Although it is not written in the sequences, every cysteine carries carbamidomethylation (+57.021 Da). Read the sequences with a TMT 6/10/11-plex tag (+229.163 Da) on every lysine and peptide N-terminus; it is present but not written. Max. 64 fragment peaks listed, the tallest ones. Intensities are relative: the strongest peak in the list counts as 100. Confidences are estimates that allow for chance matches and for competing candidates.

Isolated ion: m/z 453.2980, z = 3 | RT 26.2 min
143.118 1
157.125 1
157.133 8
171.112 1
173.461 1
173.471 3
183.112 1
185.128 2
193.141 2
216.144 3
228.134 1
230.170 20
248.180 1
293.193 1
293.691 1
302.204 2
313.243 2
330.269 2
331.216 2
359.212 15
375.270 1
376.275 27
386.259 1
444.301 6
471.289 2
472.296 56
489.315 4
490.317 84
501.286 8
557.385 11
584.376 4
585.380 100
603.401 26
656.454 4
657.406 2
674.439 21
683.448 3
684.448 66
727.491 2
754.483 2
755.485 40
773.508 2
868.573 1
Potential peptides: {"Q[Deamidated]LIVALNK": "confident"}
PTMs: deamidation on Q1
Precursor mass error: -1.8 ppm
Intensity explained: 92%
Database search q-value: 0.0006
Source protein: Elongation factor 1-alpha (CTHT_0012210, G0S136)
Position in protein: 148-155
Protein's organism: Chaetomium thermophilum
Peak annotations:
int(VA-CO): 143.118
int(AL-CO): 157.133
int(VA): 171.112
int(AL): 185.128
int(LN): 228.134
intact tag: 230.170
y3-NH3++: 293.691
y3++: 302.204
a1: 331.216
b1: 359.212
y1: 376.275
a2: 444.301
b2: 472.296
y2: 490.317
a3: 557.385
b3: 585.380
y3: 603.401
a4: 656.454
y4-NH3: 657.406
y4: 674.439
b4: 684.448
a5: 727.491
b5: 755.485
y5: 773.508
b6: 868.573

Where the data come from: organism=Thermochaetoides thermophila. Protein cleavage by trypsin. Instrument: Q Exactive Plus (fragmentation by HCD).